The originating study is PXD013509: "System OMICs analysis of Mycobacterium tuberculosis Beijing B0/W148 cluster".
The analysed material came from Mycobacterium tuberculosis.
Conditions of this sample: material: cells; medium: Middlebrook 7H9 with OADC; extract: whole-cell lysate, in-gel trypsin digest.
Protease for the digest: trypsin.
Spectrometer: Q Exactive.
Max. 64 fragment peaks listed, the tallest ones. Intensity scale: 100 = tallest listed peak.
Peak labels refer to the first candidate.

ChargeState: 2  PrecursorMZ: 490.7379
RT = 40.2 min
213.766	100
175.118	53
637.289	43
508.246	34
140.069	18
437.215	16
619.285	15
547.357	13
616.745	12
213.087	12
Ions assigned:
175.118  y1
637.289  y5
508.246  y4
437.215  y3
619.285  y5-H2O
213.087  b2-H2O
ID: ETIEAFDR
Certainty: very high, 99%
Could also be: none in contention
Mods: none
Chemical formula: C42H65N11O16
Mass error: +0.2 ppm
Explained intensity: 55%
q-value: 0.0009